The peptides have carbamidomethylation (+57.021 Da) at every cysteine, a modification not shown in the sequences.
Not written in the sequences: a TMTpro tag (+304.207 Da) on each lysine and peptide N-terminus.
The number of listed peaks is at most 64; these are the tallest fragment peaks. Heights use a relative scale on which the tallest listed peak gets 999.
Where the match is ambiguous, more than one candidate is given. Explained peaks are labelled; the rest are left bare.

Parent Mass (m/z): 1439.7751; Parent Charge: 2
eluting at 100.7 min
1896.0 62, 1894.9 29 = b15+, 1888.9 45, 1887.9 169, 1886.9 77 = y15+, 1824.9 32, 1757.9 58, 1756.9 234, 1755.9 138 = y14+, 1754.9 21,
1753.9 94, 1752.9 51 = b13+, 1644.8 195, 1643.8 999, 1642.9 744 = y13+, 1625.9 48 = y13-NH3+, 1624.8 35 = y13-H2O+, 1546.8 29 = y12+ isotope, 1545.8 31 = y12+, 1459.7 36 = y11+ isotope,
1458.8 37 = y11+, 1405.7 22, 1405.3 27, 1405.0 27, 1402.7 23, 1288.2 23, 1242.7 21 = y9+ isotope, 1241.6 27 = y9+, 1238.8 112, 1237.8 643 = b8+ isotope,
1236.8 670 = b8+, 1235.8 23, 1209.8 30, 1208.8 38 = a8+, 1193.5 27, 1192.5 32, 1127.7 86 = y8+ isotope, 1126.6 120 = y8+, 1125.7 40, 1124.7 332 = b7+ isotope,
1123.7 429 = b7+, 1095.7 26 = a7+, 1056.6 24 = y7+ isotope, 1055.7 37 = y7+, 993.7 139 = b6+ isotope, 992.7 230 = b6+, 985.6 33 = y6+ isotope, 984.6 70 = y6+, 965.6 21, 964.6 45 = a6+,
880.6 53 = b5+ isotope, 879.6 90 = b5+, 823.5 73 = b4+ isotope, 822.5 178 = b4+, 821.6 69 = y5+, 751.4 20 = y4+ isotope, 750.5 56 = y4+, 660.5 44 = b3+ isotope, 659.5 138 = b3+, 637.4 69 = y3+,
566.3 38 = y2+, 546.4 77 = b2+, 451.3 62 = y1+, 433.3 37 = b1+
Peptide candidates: {"QLLYGLMLPSGCDAAYALADK": "high"}
Mods: only the fixed ones; Elemental formula: C117[13C]14H210N26[15N]4O37S2; Mass error: +3.2 ppm; Intensity explained: 69%; Cleavages seen: 19 of 20; Precursor neutral mass: 2877.536 Da

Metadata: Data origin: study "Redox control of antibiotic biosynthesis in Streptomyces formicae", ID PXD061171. Organism: Streptomyces formicae. The sample: material: whole-cell biomass; medium: SFM agar; time: 5 days growth. The digesting enzyme was trypsin. How were the spectra acquired? On Orbitrap Eclipse, using CID. MS2 resolution: low (0.5 m/z tolerance).